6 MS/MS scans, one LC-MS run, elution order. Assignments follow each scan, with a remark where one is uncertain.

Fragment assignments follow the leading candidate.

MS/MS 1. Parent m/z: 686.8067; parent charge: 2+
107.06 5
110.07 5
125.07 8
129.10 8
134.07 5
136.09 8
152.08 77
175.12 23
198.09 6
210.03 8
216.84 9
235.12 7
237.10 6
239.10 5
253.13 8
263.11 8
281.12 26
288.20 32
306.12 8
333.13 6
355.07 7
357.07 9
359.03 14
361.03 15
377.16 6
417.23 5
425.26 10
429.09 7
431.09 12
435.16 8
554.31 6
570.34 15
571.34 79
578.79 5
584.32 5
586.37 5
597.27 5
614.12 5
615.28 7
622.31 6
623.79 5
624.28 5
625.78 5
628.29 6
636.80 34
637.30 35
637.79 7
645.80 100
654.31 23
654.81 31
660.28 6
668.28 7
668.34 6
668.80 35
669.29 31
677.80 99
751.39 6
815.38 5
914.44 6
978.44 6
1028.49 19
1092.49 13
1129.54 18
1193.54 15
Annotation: 175.12 -> y1, 288.20 -> y2, 425.26 -> y3, 554.31 -> y4, 815.38 -> y6, 978.44 -> y7, 1092.49 -> y8, 1193.54 -> y9, 597.27 -> y9(2+), 281.12 -> b2, 751.39 -> y6-CH4SO, 1028.49 -> y8-CH4SO, 1129.54 -> y9-CH4SO, 263.11 -> b2-H2O, 377.16 -> b3-H2O, 152.08 -> a1, 253.13 -> a2, 654.81 -> parent-CH4SO(2+), 677.80 -> parent-H2O(2+), 110.07 -> imm. H
Likeliest peptide: [+42.0106]-HTNYNM[+15.9949]EHIR
P(correct): 0.85
Formula: C57H85N19O19S
Calculated mass: 1371.5990 Da
Cleavages seen: 8 of 9
Observed mass: 1371.599 Da

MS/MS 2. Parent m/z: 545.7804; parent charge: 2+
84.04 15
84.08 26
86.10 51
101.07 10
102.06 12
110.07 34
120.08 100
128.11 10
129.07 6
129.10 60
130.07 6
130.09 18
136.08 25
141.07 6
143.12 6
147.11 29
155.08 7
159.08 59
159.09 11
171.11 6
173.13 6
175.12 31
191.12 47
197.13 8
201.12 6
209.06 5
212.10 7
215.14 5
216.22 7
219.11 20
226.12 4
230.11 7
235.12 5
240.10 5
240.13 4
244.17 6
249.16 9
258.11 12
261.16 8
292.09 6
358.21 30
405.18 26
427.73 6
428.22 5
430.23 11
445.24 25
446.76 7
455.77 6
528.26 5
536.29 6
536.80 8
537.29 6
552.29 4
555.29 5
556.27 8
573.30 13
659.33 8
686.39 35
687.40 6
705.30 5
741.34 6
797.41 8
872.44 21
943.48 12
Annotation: 147.11 -> y1, 261.16 -> y2, 358.21 -> y3, 445.24 -> y4, 573.30 -> y5, 686.39 -> y6, 872.44 -> y7, 943.48 -> y8, 219.11 -> b2, 405.18 -> b3, 129.10 -> y1-H2O, 130.09 -> y1-NH3, 428.22 -> y4-NH3, 555.29 -> y5-H2O, 556.27 -> y5-NH3, 427.73 -> y7-H2O(2+), 191.12 -> a2, 212.10 -> int PN, 230.11 -> int AE[+57.0215]-CO, 240.10 -> int AE[+57.0215]-H2O, 258.11 -> int AE[+57.0215], 84.04 -> imm. Q-NH3, 84.08 -> imm. K-NH3, 86.10 -> imm. L/I, 101.07 -> imm. Q, 120.08 -> imm. F
Likeliest peptide: FAE[+57.0215]LQSPNK
P(correct): 0.90
Formula: C48H75N13O16
Calculated mass: 1089.5455 Da
Cleavages seen: 8 of 8
Observed mass: 1089.546 Da

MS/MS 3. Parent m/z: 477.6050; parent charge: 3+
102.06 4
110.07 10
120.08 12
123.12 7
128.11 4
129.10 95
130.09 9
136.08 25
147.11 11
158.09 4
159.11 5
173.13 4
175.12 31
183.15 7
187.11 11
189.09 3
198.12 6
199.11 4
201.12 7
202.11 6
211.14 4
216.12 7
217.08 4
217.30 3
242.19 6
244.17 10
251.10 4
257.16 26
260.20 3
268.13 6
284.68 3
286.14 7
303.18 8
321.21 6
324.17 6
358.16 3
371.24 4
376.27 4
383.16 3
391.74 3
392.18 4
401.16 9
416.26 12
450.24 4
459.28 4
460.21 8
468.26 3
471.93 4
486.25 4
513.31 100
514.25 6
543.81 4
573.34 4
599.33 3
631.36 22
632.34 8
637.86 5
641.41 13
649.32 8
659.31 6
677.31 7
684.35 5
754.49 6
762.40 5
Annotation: 175.12 -> y1, 303.18 -> y2, 416.26 -> y3, 513.31 -> y4, 257.16 -> y4(2+), 641.41 -> y5, 321.21 -> y5(2+), 754.49 -> y6, 459.28 -> y7(2+), 573.34 -> y9(2+), 637.86 -> y10(2+), 286.14 -> b2, 401.16 -> b3, 514.25 -> b4, 677.31 -> b5, 158.09 -> y1-NH3, 268.13 -> b2-H2O, 383.16 -> b3-H2O, 659.31 -> b5-H2O, 129.10 -> a1, 486.25 -> a4, 649.32 -> a5, 471.93 -> parent-NH3(3+), 183.15 -> int PI-CO, 211.14 -> int PI, 242.19 -> int LK, 358.16 -> int EDL, 392.18 -> int DLY, 102.06 -> imm. E, 136.08 -> imm. Y
Likeliest peptide: [+27.9949]-KEDLYLKPIQR
P(correct): 0.75
Observed mass: 1429.793 Da

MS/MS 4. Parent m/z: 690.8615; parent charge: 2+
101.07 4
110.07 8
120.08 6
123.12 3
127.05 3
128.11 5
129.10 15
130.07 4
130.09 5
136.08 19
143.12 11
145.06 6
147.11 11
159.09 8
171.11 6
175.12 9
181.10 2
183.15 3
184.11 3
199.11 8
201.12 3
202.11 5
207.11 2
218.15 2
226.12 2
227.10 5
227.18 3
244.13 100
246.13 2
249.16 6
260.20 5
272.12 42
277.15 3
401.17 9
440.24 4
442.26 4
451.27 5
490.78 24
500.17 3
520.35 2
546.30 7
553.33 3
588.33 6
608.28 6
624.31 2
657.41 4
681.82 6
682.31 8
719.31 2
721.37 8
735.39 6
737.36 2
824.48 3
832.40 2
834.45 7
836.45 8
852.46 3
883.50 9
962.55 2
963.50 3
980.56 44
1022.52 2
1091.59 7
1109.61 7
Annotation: 147.11 -> y1, 260.20 -> y2, 520.35 -> y4, 657.41 -> y5, 883.50 -> y7, 442.26 -> y7(2+), 980.56 -> y8, 490.78 -> y8(2+), 1109.61 -> y9, 272.12 -> b2, 401.17 -> b3, 129.10 -> y1-H2O, 130.09 -> y1-NH3, 962.55 -> y8-H2O, 1091.59 -> y9-H2O, 546.30 -> y9-H2O(2+), 145.06 -> a1, 244.13 -> a2, 199.11 -> int EP-CO, 227.10 -> int EP, 227.18 -> int IL, 608.28 -> int PPEHF, 624.31 -> int PEHFI, 721.37 -> int PPEHFI, 110.07 -> imm. H, 120.08 -> imm. F
Likeliest peptide: D[+57.0215]VEPPEHFILK
P(correct): 0.40
Competing matches: [+57.0215]-DVEPPEHFILK (prob. 0.25)
Positional isomers that this scan does not fully resolve.
Observed mass: 1379.708 Da

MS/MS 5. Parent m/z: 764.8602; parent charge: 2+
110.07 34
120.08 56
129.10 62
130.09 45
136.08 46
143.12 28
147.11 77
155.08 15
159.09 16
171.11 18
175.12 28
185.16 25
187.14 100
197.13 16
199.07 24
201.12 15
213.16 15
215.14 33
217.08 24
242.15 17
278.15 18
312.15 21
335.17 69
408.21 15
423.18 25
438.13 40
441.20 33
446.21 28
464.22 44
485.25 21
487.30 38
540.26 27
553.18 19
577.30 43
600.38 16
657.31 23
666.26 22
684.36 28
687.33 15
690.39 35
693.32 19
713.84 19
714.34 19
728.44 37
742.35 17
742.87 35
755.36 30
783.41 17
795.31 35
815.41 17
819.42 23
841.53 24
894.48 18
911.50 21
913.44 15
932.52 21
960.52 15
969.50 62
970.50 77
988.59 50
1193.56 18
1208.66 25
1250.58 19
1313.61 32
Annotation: 147.11 -> y1, 278.15 -> y2, 335.17 -> y3, 464.22 -> y4, 577.30 -> y5, 690.39 -> y6, 819.42 -> y7, 932.52 -> y8, 714.34 -> y12(2+), 215.14 -> b2, 129.10 -> y1-H2O, 130.09 -> y1-NH3, 446.21 -> y4-H2O, 197.13 -> b2-H2O, 312.15 -> b3-NH3, 187.14 -> a2
Likeliest peptide: TLNDELEIIEGMK + an aluminium ion in place of three protons (+23.958 Da) (site open)
P(correct): 0.90
Observed mass: 1527.706 Da

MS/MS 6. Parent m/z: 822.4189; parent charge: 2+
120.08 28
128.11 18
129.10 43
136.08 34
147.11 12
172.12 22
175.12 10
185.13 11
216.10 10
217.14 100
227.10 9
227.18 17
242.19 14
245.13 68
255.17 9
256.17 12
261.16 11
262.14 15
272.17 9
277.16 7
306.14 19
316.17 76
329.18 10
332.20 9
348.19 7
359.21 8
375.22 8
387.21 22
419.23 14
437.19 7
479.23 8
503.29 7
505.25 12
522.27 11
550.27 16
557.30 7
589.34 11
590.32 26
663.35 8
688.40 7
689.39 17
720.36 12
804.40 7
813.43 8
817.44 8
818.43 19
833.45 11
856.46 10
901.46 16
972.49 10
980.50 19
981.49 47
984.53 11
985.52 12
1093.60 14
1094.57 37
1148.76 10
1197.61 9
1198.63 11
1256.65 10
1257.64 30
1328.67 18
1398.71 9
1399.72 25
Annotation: 262.14 -> y2, 375.22 -> y3, 503.29 -> y4, 590.32 -> y5, 689.39 -> y6, 818.43 -> y7, 981.49 -> y8, 1094.57 -> y9, 1257.64 -> y10, 1328.67 -> y11, 1399.72 -> y12, 245.13 -> b2, 316.17 -> b3, 387.21 -> b4, 550.27 -> b5, 663.35 -> b6, 217.14 -> a2, 359.21 -> a4, 522.27 -> a5, 813.43 -> parent-H2O(2+), 185.13 -> int LA, 216.10 -> int SQ, 242.19 -> int LK, 256.17 -> int LAA, 277.16 -> int YL, 306.14 -> int AAY, 329.18 -> int SQL, 348.19 -> int AYL, 419.23 -> int LAAY, 136.08 -> imm. Y
Likeliest peptide: MLAAYLYEVSQLKN[+0.9840]
P(correct): 0.99
Formula: C75H118N16O23S
Calculated mass: 1642.8276 Da
Cleavages seen: 11 of 13
Observed mass: 1642.823 Da

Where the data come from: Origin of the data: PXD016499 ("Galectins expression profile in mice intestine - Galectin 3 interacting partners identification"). Organism(s): Mus musculus. Sample conditions: strain: C57BL/6; material: jejunum enterocytes. The protease here was trypsin. Spectra were acquired by HCD fragmentation.